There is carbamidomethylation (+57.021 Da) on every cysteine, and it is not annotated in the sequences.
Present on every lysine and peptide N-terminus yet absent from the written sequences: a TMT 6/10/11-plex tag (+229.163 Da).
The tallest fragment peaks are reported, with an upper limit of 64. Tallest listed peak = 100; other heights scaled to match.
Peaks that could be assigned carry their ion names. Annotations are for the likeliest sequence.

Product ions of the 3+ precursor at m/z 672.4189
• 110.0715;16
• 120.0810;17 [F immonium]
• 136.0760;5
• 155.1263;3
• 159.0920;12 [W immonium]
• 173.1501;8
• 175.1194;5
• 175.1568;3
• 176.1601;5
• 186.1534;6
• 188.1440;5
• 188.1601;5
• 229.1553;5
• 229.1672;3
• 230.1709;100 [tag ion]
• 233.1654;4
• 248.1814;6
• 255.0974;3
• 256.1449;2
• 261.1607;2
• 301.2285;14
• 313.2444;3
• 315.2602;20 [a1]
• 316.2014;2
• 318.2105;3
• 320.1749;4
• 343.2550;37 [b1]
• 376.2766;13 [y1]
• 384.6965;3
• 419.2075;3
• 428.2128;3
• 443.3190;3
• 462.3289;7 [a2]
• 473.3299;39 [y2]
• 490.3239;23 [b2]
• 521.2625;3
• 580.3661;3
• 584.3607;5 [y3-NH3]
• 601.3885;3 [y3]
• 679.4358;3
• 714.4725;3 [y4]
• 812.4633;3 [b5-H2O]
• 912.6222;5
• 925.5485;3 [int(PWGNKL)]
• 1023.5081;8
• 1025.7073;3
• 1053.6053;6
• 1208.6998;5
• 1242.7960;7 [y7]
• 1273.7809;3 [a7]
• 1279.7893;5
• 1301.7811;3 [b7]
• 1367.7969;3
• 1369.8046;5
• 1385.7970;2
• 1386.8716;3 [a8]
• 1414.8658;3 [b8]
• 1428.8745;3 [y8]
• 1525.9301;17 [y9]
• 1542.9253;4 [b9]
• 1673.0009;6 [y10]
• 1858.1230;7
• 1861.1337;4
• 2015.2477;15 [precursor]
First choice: LFPWGNKLQPK
Estimated probability: 0.99
Precursor mass error: +0.6 ppm; Share of listed intensity explained: 65%; Bonds covered: 8 of 10; Protein: Formylglycine-generating enzyme (SUMF1, Q8NBK3); Protein positions: 243-253; Species: Homo sapiens; Neutral mass: 2014.235 Da; Residues the ladder does not order: G5-K7

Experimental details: The specimen is from Homo sapiens. Conditions of this sample: strain: iPSC line with NKX2-1 GFP and SFTPC tdTomato reporters; material: iPSC-derived alveolar epithelial type 2 cells; genotype: doxycycline-inducible KRAS G12D in AAVS1; extract: whole proteome; tmt mix: doxycycline vs vehicle. The digest was prepared with trypsin. Note that the instrument was Q Exactive HF-X. Fragment m/z values are singly charged equivalents where a charge could be assigned, and as recorded otherwise.